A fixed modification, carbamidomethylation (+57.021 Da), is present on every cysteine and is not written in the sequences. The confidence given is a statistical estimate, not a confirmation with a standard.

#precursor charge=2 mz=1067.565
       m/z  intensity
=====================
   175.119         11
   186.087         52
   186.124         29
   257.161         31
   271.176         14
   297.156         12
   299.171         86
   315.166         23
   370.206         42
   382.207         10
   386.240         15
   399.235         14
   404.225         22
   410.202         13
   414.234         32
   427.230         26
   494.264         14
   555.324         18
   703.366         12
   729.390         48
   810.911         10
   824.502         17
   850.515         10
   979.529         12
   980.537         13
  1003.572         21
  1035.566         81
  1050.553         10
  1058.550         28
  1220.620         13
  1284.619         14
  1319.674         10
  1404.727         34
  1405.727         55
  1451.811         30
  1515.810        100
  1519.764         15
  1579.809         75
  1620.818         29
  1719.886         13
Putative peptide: ANIAGKPVVTATQM[+15.9949]LESM[+15.9949]IK (confidence 0.90)
Formula: C91H160N24O30S2; Theoretical neutral mass: 2133.1174 Da; Share of listed intensity explained: 54%; Bond coverage: 7 of 19; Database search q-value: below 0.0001; Protein match: Pyruvate kinase (Esi_0349_0012, D7FYR2)
Annotated peaks:
- y4, 494.264
- y11, 1284.619
- y14, 1579.809
- b2, 186.087
- b3, 299.171
- b4, 370.206
- b5, 427.230
- b6, 555.324
- b9, 850.515
- y11-CH4SO, 1220.620
- y14-CH4SO, 1515.810
- b5-NH3, 410.202
- a3, 271.176
- a5, 399.235
- parent-CH4SO 2+, 1035.566
- int AGK, 257.161

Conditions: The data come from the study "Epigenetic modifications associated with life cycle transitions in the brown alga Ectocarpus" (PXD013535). Sample organism: Ectocarpus siliculosus. Sample conditions: strain: Ec32; material: histones from isolated nuclei; extract: acid-extracted histones, SDS-PAGE gel band, protease digest. Enzymatic digestion was performed using trypsin. Run on Q Exactive HF-X, fragmented with HCD.